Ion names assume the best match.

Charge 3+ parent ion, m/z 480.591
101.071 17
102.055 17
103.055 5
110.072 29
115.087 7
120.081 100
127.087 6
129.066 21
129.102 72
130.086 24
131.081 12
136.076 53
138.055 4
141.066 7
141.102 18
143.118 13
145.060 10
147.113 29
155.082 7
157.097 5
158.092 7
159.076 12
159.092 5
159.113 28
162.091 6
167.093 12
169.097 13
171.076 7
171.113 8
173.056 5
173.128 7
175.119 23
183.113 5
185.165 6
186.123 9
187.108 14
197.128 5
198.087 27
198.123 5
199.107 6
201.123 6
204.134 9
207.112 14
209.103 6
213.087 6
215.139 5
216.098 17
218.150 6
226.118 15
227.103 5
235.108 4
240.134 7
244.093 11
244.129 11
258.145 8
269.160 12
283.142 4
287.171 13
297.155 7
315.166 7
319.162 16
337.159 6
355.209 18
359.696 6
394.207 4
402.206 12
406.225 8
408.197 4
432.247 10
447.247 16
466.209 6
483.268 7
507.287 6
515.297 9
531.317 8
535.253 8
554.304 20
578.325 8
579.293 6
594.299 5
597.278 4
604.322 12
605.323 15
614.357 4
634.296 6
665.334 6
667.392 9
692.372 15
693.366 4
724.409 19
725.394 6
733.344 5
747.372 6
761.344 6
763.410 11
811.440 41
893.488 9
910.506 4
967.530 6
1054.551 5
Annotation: y1 (147.113); y2 (218.150); y3 (355.209); y4 (483.268); y5 (554.304); y6 (667.392); y7 (724.409); y8 (811.440); y8^2+ (406.225); y9 (910.506); y10 (967.530); b2 (129.066); b3 (216.098); b4 (315.166); y1-18 (129.102); y1-17 (130.086); y2-17 (201.123); y9-17 (893.488); y9-17^2+ (447.247); y13-17^2+ (604.322); b3-18 (198.087); b4-18 (297.155); a2 (101.071); a4 (287.171); internal GSV-18 (226.118); internal SVA-18 (240.134); internal GSV (244.129); internal SVA (258.145); internal AQH (337.159); internal AQHA (408.197); immonium H (110.072)
Best match: AGSVASGVSGLAQHAK
Match probability: 99%
Mods: none; Calculated mass: 1438.7528 Da; Intensity explained: 41%; Cleavages seen: 13 of 15; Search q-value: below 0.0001; Protein match: Uncharacterized protein (PTTT1_LOCUS49887, A0A8J9X8N0); Species: Phaeodactylum tricornutum; Order not shown by the fragments: A1-G2, A5-S6

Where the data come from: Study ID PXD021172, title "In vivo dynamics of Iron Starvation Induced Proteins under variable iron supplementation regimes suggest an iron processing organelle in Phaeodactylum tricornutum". The sample was sourced from Phaeodactylum tricornutum. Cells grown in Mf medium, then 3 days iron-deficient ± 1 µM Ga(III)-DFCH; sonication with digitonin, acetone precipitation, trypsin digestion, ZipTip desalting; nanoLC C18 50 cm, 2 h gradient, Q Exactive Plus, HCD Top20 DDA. Sample conditions: material: cells. The enzyme used for digestion was trypsin. Note that the instrument was Q Exactive Plus.